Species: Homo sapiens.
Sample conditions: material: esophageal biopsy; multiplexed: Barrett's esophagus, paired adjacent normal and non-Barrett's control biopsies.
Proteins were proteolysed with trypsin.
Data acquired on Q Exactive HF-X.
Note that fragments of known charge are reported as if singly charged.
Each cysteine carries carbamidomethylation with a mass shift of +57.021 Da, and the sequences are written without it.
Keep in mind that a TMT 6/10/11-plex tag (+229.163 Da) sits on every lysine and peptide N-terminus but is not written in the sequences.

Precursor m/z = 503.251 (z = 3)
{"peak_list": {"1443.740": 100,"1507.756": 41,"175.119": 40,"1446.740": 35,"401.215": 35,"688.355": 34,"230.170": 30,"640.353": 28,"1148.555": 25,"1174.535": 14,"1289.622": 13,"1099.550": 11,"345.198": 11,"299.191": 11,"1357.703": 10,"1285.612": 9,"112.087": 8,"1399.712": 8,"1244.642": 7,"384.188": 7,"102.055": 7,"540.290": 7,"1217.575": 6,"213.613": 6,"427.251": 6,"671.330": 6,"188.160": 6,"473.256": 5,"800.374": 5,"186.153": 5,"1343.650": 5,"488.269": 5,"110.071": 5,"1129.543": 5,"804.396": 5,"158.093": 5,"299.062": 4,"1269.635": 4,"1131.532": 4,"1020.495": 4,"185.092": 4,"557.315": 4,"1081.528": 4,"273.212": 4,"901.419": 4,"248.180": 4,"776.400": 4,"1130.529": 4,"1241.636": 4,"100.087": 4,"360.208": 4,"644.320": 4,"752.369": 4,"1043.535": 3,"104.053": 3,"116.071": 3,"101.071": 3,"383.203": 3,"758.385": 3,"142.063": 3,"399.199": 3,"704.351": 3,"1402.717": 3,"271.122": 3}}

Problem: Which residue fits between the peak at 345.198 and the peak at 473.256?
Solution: Gap of 128.058 observed, consistent with residue mass 128.059 for glutamine (Q).

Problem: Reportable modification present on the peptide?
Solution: Yes, the peptide has deamidation on N1 and oxidation on M6.

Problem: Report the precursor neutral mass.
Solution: 1506.731 Da, found by subtracting 1.00728 from the m/z and multiplying the difference by 3.

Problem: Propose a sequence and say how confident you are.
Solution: N[Deamidated]QTTEM[Oxidation]RPER [0.98]

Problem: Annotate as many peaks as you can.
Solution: immonium Q (101.071) | immonium E (102.055) | immonium M (104.053) | immonium R-NH3 (112.087) | y1-NH3 (158.093) | y1 (175.119) | intact tag (230.170) | b1 (345.198) | y3-H2O (383.203) | y3-NH3 (384.188) | y3 (401.215) | b2 (473.256) | y4-NH3 (540.290) | y4 (557.315) | y5-CH4SO (640.353) | y5 (704.351) | a5 (776.400) | b5 (804.396) | b7-CH4SO (1043.535) | y9-CH4SO (1099.550) | b9-CH4SO (1269.635)

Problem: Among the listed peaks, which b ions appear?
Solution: b1, b2 and b5.

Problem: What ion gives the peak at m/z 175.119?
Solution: The annotation at m/z 175.119 is y1, which stands for the last residue (R), charge 1+.